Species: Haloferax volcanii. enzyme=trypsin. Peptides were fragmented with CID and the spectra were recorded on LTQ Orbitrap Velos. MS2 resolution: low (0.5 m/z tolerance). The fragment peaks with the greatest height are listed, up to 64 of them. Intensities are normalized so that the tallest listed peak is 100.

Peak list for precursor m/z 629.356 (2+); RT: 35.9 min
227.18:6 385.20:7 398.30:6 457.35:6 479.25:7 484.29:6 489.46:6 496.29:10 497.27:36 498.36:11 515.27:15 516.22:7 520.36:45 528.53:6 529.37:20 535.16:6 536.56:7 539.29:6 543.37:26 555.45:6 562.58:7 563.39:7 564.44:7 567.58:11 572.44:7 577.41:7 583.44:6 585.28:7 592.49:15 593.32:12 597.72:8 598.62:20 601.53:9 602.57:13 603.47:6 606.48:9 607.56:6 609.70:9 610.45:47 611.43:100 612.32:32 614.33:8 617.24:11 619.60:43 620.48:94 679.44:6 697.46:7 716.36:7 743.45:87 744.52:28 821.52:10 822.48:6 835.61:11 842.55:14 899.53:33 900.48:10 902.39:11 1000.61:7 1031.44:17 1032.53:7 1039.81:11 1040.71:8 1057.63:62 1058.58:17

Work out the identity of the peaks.
y5	543.37
y7 +LS	743.45
y8 +V	842.55
y9 +G	899.53
y10 +T	1000.61
y11 +G	1057.63
y11++	529.37
b6	515.27
y11-H2O++	520.36
b5-H2O	398.30
b6-H2O	497.27
b7-H2O	610.45
b8-H2O	697.46
p-H2O++	620.48
b6-H2O isotope	498.36
y7 isotope	744.52
y9 isotope	900.48
y11 isotope	1058.58

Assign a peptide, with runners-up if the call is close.
  TVGTGVLSPEVAK (confident, 99%)

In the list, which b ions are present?
b6.

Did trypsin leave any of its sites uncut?
None.